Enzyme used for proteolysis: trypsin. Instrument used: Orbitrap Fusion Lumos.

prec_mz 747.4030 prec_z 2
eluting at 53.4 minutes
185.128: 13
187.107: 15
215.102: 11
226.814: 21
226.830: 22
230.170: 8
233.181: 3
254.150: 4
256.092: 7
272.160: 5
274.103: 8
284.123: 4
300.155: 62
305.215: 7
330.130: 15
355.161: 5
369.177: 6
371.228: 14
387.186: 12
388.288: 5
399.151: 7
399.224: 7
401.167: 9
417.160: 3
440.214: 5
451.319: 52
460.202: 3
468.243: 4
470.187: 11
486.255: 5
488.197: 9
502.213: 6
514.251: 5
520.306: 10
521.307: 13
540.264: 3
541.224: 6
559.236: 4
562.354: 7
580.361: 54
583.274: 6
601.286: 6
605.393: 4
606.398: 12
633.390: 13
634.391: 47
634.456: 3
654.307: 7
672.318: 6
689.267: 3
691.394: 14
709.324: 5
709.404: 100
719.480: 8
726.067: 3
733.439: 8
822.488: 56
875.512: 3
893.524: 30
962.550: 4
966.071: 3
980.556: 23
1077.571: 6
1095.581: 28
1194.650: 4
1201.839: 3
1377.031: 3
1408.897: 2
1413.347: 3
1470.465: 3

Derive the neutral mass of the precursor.
Subtract 1.00728 from the m/z and multiply the result by 2: 1492.791 Da.

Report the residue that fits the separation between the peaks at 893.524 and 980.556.
It works out to 87.032, which fits serine (S) (residue mass 87.032).

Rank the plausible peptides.
LADVDSAIEEK(tmtpro), firm, 99%

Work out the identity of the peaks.
451.319 [y1], 580.361 [y2], 709.404 [y3], 822.488 [y4], 893.524 [y5], 980.556 [y6], 1095.581 [y7], 1194.650 [y8], 185.128 [b2], 300.155 [b3], 399.224 [b4], 514.251 [b5], 601.286 [b6], 672.318 [b7], 562.354 [y2-18], 691.394 [y3-18], 875.512 [y5-18], 962.550 [y6-18], 1077.571 [y7-18], 583.274 [b6-18], 654.307 [b7-18], 272.160 [a3], 371.228 [a4], 486.255 [a5], 187.107 [internal DV-28], 215.102 [internal DV], 256.092 [internal DSA-18], 274.103 [internal DSA], 330.130 [internal DVD], 387.186 [internal DSAI], 401.167 [internal ADVD], 417.160 [internal DVDS], 305.215 [cleaved tag]

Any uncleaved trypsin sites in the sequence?
No, none.

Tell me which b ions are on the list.
b2, b3, b4, b5, b6 and b7.

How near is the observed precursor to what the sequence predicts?
Calculation gives m/z 747.4045, hence an error of -2.1 ppm.

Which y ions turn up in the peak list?
y1, y2, y3, y4, y5, y6, y7 and y8.